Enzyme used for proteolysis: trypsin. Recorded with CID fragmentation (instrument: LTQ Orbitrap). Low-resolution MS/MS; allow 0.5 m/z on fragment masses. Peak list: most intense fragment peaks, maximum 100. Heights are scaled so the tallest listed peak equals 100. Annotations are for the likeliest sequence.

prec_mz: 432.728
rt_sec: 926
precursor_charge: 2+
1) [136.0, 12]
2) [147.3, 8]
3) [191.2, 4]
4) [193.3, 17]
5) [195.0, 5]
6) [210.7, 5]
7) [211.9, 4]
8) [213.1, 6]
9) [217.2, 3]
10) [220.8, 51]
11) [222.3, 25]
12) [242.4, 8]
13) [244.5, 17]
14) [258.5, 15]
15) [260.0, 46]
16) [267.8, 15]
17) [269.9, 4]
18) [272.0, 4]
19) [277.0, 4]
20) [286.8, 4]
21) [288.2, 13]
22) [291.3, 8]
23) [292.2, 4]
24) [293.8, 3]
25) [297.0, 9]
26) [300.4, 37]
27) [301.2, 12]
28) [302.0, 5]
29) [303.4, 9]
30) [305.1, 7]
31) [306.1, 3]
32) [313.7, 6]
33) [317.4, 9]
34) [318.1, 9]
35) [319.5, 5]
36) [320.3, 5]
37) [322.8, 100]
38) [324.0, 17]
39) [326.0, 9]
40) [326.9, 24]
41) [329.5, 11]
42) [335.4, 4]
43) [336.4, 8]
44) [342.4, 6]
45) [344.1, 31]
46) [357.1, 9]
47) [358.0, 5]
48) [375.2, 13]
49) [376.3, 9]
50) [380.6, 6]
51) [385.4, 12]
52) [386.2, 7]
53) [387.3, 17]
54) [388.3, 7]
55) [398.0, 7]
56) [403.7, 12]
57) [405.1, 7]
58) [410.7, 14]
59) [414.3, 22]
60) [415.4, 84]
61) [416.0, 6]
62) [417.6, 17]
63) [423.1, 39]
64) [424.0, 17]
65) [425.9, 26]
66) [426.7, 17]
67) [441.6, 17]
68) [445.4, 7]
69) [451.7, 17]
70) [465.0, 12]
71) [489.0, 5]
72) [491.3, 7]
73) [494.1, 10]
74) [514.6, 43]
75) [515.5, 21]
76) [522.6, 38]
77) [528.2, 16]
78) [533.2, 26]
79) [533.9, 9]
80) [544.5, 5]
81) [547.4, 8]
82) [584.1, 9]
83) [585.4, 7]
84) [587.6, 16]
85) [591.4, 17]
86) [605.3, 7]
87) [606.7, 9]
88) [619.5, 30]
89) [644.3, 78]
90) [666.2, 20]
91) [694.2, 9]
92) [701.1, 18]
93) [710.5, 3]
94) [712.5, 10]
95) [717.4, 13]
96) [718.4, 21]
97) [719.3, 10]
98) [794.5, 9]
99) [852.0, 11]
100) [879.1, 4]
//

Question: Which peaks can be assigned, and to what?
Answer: y6²⁺ (322.8), y6 (644.3), b2 (220.8), y2 (260.0), y7 (701.1), y3 (375.2), b3 (318.1), y3-H2O (357.1)

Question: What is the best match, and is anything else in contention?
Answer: YGPATDLK
ID confidence: 95%